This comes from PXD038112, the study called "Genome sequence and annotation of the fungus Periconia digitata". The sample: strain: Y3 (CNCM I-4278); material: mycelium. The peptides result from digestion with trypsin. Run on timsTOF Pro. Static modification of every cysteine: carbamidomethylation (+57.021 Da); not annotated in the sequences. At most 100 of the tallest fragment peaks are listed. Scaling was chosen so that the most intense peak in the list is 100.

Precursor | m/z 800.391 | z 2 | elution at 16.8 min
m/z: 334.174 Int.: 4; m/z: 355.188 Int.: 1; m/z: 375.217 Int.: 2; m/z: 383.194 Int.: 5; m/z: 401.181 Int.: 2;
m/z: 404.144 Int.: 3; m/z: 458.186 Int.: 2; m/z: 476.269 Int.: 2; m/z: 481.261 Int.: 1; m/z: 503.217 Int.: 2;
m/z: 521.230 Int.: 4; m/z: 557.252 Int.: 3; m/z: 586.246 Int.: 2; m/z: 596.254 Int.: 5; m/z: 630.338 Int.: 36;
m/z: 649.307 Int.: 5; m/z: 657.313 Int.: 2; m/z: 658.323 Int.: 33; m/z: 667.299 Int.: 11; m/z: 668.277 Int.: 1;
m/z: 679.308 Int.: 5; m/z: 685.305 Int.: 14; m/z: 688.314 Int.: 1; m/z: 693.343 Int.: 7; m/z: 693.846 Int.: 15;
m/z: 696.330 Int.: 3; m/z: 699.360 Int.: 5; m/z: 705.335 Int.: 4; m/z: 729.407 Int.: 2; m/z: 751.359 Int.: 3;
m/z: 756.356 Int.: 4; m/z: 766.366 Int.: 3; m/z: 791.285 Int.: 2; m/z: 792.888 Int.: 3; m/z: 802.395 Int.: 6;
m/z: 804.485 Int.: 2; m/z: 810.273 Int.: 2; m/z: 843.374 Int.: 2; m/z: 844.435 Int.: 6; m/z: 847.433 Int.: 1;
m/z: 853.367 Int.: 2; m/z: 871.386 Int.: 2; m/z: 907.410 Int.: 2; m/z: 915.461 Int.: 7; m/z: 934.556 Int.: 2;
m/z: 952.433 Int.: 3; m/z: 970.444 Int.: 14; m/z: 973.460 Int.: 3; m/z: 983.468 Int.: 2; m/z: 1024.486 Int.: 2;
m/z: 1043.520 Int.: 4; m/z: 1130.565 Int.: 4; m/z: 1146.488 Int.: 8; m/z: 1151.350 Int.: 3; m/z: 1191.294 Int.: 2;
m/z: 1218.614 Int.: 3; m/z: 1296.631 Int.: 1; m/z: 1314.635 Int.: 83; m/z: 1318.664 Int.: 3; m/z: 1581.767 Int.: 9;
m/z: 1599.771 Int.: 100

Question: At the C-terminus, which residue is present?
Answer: The residue is lysine (K).

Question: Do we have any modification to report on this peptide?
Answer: None to report.

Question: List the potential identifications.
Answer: VDAPSSQADVPGTVEK (confidence 0.99)

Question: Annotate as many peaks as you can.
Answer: 375.217: y3 +VEK | 476.269: y4 +T | 630.338: y6 +PG | 729.407: y7 +V | 844.435: y8 +D | 915.461: y9 +A | 1043.520: y10 +Q | 1130.565: y11 +S | 1314.635: y13 +PS | 693.343: y14++ +A | 383.194: b4 | 557.252: b6 +SS | 685.305: b7 +Q | 756.356: b8 +A | 871.386: b9 +D | 970.444: b10 +V | 1296.631: y13-H2O | 649.307: y13-NH3++ | 667.299: b7-H2O | 668.277: b7-NH3 | 853.367: b9-H2O | 952.433: b10-H2O | 657.313: a7 | 843.374: a9 | 1599.771: parent | 586.246: internal PSSQAD